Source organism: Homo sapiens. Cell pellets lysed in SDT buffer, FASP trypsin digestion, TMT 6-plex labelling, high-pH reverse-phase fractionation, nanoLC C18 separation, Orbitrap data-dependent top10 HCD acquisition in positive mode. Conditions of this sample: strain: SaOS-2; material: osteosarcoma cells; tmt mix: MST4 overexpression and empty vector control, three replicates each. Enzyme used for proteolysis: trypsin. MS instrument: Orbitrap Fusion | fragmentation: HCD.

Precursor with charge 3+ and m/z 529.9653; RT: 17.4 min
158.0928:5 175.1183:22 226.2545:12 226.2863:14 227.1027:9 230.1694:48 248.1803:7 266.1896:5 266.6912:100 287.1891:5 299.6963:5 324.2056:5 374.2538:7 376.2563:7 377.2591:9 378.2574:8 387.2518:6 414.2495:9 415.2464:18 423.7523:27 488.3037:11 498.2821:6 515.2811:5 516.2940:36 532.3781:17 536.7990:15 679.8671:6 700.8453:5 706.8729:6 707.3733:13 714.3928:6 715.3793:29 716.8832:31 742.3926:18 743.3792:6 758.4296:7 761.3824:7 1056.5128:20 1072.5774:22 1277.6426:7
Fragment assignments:
m/z 175.1183: y1 +R
m/z 532.3781: y2 +K(tmt)
m/z 266.6912: y2++
m/z 324.2056: y3++ +D
m/z 423.7523: y6++ +AGA
m/z 1072.5774: y8 +PE
m/z 536.7990: y8++
m/z 287.1891: b1 +(tmt)-G
m/z 415.2464: b2 +Q
m/z 516.2940: b3 +T
m/z 742.3926: b5 +PE
m/z 1056.5128: b9
m/z 158.0928: y1-NH3
m/z 758.4296: y5-NH3
m/z 498.2821: b3-H2O
m/z 387.2518: a2
m/z 488.3037: a3
m/z 714.3928: a5
m/z 227.1027: int. PE
m/z 230.1694: cleaved tag
Putative peptide: (tmt)-GQTPEAGADK(tmt)R
Reliability: very strong, 99%
Elemental formula: C61[13C]8H116N18[15N]2O22; Calculated mass: 1586.8782 Da; Error: -2.6 ppm; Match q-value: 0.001; Protein match: Sperm-associated antigen 1 (SPAG1, Q07617); Protein positions: 407-417; Observed mass: 1586.874 Da